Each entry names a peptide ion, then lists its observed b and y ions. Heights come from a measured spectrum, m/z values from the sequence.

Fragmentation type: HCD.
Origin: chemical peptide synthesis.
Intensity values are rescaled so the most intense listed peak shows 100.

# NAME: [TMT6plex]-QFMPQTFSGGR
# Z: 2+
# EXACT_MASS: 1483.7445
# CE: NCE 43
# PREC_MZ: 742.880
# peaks
mz[175.119]=29 (y1)
mz[232.140]=4 (y2)
mz[289.162]=9 (y3)
mz[358.229]=100 (b1)
mz[376.194]=9 (y4)
mz[505.297]=79 (b2)
mz[523.262]=9 (y5)
mz[624.310]=7 (y6)
mz[636.338]=60 (b3)
mz[752.369]=4 (y7)
mz[849.421]=33 (y8)
mz[861.449]=7 (b5)
mz[962.497]=3 (b6)
mz[980.462]=7 (y9)
mz[1127.530]=8 (y10)
END

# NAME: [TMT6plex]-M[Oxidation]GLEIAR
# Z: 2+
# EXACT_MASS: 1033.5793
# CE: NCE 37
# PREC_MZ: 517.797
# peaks
mz[175.119]=100 (y1)
mz[246.156]=6 (y2)
mz[359.240]=42 (y3)
mz[377.206]=4 (b1)
mz[434.227]=4 (b2)
mz[488.283]=5 (y4)
mz[547.311]=8 (b3)
mz[601.367]=6 (y5)
mz[658.388]=60 (y6)
mz[676.354]=36 (b4)
mz[789.438]=14 (b5)
mz[860.475]=6 (b6)
END

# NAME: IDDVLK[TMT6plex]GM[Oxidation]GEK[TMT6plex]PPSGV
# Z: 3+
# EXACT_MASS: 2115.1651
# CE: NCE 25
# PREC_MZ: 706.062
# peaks
mz[229.118]=4 (b2)
mz[344.145]=15 (b3)
mz[359.193]=3 (y4)
mz[407.255]=2 (y6^2+)
mz[443.214]=13 (b4)
mz[456.245]=81 (y5)
mz[485.792]=2 (b7^2+)
mz[500.287]=2 (y8^2+)
mz[556.298]=5 (b5)
mz[559.310]=11 (b8^2+)
mz[573.805]=3 (y9^2+)
mz[587.821]=1 (b9^2+)
mz[602.316]=8 (y10^2+)
mz[652.342]=7 (b10^2+)
mz[780.945]=35 (y11^2+)
mz[813.503]=17 (y6)
mz[830.971]=100 (b11^2+)
mz[837.487]=28 (y12^2+)
mz[879.497]=2 (b12^2+)
mz[887.021]=4 (y13^2+)
mz[913.556]=10 (b6)
mz[942.546]=4 (y7)
mz[944.534]=7 (y14^2+)
mz[970.577]=5 (b7)
mz[999.567]=28 (y8)
mz[1002.048]=5 (y15^2+)
mz[1117.612]=2 (b8)
mz[1146.603]=3 (y9)
mz[1203.624]=18 (y10)
mz[1303.677]=1 (b10)
END

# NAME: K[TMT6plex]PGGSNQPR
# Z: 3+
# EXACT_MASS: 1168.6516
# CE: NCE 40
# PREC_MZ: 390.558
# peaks
mz[175.119]=30 (y1)
mz[272.172]=44 (y2)
mz[400.230]=9 (y3)
mz[455.318]=8 (b2)
mz[514.273]=13 (y4)
mz[601.305]=7 (y5)
mz[658.327]=21 (y6)
mz[715.348]=100 (y7)
END

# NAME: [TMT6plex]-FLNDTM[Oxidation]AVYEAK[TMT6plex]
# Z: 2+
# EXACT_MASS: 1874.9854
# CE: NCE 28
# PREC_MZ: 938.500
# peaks
mz[376.276]=55 (y1)
mz[377.239]=57 (b1)
mz[447.313]=81 (y2)
mz[490.323]=44 (b2)
mz[576.355]=48 (y3)
mz[604.366]=17 (b3)
mz[719.393]=100 (b4)
mz[739.419]=48 (y4)
mz[820.440]=16 (b5)
mz[838.487]=19 (y5)
mz[909.524]=18 (y6)
mz[1038.513]=9 (b7)
mz[1056.560]=9 (y7)
mz[1137.581]=18 (b8)
mz[1157.607]=29 (y8)
mz[1300.645]=10 (b9)
mz[1429.687]=17 (b10)
mz[1499.761]=6 (y11)
END

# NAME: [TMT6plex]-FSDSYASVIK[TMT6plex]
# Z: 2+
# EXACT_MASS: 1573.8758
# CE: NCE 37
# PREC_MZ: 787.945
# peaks
mz[376.276]=92 (y1)
mz[377.239]=30 (b1)
mz[464.271]=14 (b2)
mz[489.360]=52 (y2)
mz[579.298]=100 (b3)
mz[588.428]=21 (y3)
mz[666.330]=34 (b4)
mz[746.497]=24 (y5)
mz[829.393]=32 (b5)
mz[900.430]=36 (b6)
mz[909.561]=13 (y6)
mz[987.462]=47 (b7)
mz[996.593]=33 (y7)
mz[1086.531]=25 (b8)
mz[1111.620]=6 (y8)
mz[1198.652]=18 (y9)
mz[1199.615]=23 (b9)
END

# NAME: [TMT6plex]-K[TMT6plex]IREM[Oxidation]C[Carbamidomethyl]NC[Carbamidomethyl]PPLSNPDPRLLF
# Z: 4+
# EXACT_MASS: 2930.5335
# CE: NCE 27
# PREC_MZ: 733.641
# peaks
mz[166.086]=11 (y1)
mz[429.248]=21 (y7^2+)
mz[486.269]=1 (y8^2+)
mz[522.937]=65 (b8^3+)
mz[555.288]=25 (b9^3+)
mz[587.639]=7 (b10^3+)
mz[625.333]=27 (b11^3+)
mz[645.408]=100 (y5)
mz[654.344]=15 (b12^3+)
mz[683.380]=11 (y12^2+)
mz[692.358]=21 (b13^3+)
mz[703.886]=4 (b7^2+)
mz[760.435]=3 (y6)
mz[763.051]=7 (b15^3+)
mz[763.395]=11 (y13^2+)
mz[783.901]=53 (b8^2+)
mz[857.488]=27 (y7)
mz[922.825]=4 (b19^3+)
mz[937.496]=12 (b11^2+)
mz[971.531]=7 (y8)
mz[981.012]=11 (b12^2+)
mz[1038.034]=12 (b13^2+)
mz[1058.563]=17 (y9)
mz[1268.700]=5 (y11)
END

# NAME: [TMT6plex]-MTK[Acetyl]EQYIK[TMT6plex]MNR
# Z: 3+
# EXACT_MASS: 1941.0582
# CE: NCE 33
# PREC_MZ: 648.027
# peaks
mz[175.119]=100 (y1)
mz[289.162]=11 (y2)
mz[316.686]=12 (b3^2+)
mz[361.211]=47 (b1)
mz[381.207]=29 (b4^2+)
mz[389.234]=10 (y4^2+)
mz[420.202]=23 (y3)
mz[445.236]=19 (b5^2+)
mz[445.776]=10 (y5^2+)
mz[462.258]=20 (b2)
mz[526.768]=10 (b6^2+)
mz[527.307]=14 (y6^2+)
mz[591.337]=78 (y7^2+)
mz[632.364]=62 (b3)
mz[655.858]=10 (y8^2+)
mz[740.911]=14 (y9^2+)
mz[761.406]=71 (b4)
mz[761.939]=33 (b8^2+)
mz[777.460]=18 (y4)
mz[791.435]=42 (y10^2+)
mz[827.459]=8 (b9^2+)
mz[884.481]=58 (b10^2+)
mz[889.465]=32 (b5)
mz[1052.528]=15 (b6)
mz[1165.612]=8 (b7)
mz[1310.709]=5 (y8)
END

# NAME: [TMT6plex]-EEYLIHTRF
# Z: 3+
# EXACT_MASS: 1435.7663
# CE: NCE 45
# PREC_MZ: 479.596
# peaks
mz[280.651]=6 (y4^2+)
mz[322.187]=5 (y2)
mz[359.213]=35 (b1)
mz[423.235]=16 (y3)
mz[488.255]=100 (b2)
mz[560.294]=19 (y4)
mz[651.319]=39 (b3)
mz[673.378]=7 (y5)
mz[764.403]=6 (b4)
mz[786.462]=2 (y6)
END

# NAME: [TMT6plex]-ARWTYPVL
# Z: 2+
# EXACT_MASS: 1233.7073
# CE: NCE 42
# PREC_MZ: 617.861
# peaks
mz[132.102]=9 (y1)
mz[231.170]=22 (y2)
mz[301.207]=12 (b1)
mz[328.223]=27 (y3)
mz[372.721]=38 (b4^2+)
mz[454.253]=53 (b5^2+)
mz[457.308]=21 (b2)
mz[467.761]=2 (y7^2+)
mz[491.286]=5 (y4)
mz[502.779]=100 (b6^2+)
mz[552.314]=14 (b7^2+)
mz[643.388]=4 (b3)
mz[744.435]=23 (b4)
mz[907.499]=26 (b5)
mz[1103.620]=1 (b7)
END

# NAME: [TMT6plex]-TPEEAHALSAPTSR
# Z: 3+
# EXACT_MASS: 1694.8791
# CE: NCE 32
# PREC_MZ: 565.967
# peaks
mz[175.119]=5 (y1)
mz[331.218]=8 (b1)
mz[447.730]=100 (b6^2+)
mz[460.251]=22 (y4)
mz[470.254]=24 (y9^2+)
mz[483.248]=74 (b7^2+)
mz[505.773]=10 (y10^2+)
mz[531.289]=16 (y5)
mz[539.790]=19 (b8^2+)
mz[557.313]=10 (b3)
mz[570.294]=2 (y11^2+)
mz[583.306]=10 (b9^2+)
mz[618.321]=65 (y6)
mz[618.825]=4 (b10^2+)
mz[683.341]=7 (y13^2+)
mz[686.356]=37 (b4)
mz[731.405]=71 (y7)
mz[757.393]=86 (b5)
mz[802.442]=71 (y8)
mz[894.452]=2 (b6)
mz[939.501]=5 (y9)
END